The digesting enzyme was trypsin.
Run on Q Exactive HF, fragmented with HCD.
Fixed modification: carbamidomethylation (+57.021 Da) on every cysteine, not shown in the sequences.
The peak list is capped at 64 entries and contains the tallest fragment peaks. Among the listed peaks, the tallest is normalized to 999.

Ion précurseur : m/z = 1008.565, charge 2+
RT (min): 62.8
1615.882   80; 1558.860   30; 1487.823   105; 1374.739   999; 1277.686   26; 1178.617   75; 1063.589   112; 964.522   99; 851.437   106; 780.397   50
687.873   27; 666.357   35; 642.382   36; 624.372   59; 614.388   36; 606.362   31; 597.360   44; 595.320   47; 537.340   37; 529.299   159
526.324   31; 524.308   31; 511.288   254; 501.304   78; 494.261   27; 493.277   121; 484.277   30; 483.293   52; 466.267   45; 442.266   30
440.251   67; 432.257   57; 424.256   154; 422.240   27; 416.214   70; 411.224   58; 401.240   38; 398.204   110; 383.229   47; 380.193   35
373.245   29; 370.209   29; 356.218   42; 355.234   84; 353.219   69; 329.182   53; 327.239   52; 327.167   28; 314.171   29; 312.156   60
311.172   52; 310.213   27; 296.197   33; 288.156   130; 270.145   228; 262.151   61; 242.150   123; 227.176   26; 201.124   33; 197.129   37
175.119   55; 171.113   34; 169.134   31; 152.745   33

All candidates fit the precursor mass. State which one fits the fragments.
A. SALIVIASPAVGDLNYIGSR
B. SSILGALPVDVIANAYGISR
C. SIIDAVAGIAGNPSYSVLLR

Candidate B. b and y ions matched: 4 for A, 20 for B and 2 for C.

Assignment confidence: 99%
Ions assigned:
175.119 → y1
262.151 → y2
432.257 → y4
595.320 → y5
666.357 → y6
780.397 → y7
851.437 → y8
964.522 → y9
1063.589 → y10
1178.617 → y11
1277.686 → y12
1374.739 → y13
687.873 → y13++
1487.823 → y14
1558.860 → y15
1615.882 → y16
288.156 → b3
401.240 → b4
529.299 → b6
642.382 → b7
270.145 → b3-H2O
383.229 → b4-H2O
440.251 → b5-H2O
511.288 → b6-H2O
624.372 → b7-H2O
373.245 → a4
501.304 → a6
614.388 → a7
169.134 → int(PV-CO)
171.113 → int(LG)
197.129 → int(PV)
201.124 → int(SI)
227.176 → int(IL)
242.150 → int(LGA)
310.213 → int(LPV)
312.156 → int(PVD)
314.171 → int(VDV)
355.234 → int(ILGA)
370.209 → int(IANA)
411.224 → int(PVDV)
524.308 → int(PVDVI)